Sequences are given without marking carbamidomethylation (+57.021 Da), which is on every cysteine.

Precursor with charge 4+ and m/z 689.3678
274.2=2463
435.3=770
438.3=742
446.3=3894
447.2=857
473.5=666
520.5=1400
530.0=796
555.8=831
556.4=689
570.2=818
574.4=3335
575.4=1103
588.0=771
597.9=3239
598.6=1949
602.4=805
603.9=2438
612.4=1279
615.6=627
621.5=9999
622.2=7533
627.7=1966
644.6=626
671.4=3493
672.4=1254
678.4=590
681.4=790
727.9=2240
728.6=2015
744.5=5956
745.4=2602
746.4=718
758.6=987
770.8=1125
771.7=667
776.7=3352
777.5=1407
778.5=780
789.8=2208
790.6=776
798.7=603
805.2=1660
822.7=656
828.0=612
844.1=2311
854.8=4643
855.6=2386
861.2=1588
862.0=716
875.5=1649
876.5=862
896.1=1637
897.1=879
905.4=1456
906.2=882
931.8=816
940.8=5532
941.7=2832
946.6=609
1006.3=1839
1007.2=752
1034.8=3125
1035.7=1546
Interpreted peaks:
- y2+, 274.2
- b8++, 435.3
- y8++, 438.3
- y4+, 446.3
- y4+ 13C, 447.2
- b10++, 520.5
- b11++, 555.8
- y5+, 574.4
- y5+ 13C, 575.4
- y12++, 602.4
- b5+, 612.4
- b19+++, 627.7
- b20+++, 671.4
- y7+, 744.5
- y7+ 13C, 745.4
- b23+++, 770.8
- b15++, 776.7
- b24+++, 789.8
- b16++, 805.2
- b17++, 854.8
- y8+, 875.5
- y8+ 13C, 876.5
- b18-H2O++, 896.1
- b18++, 905.4
- b19++, 940.8
- y9+, 946.6
- b20++, 1006.3
- b21++, 1034.8
Hits: {"RQDVLDAAVAALKAEGVTAMGLQGDVR": "very high, 99%"}
PTMs: none
Chemical formula: C116H200N36O39S
Error: -2.7 ppm
Bond coverage: 15 of 26
Source protein: 2,4-dienoyl-CoA reductase [(3E)-enoyl-CoA-producing] (CHLRE_17g731850v5, A0A2K3CR15)
Protein positions: 45-71
Species: Chlamydomonas reinhardtii
Precursor neutral mass: 2753.442 Da

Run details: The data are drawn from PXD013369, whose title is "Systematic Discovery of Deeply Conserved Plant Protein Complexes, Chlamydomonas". In terms of species, the sample is from Chlamydomonas reinhardtii. The protease here was trypsin. Fragments were measured at unit resolution, so match them within 0.5 m/z.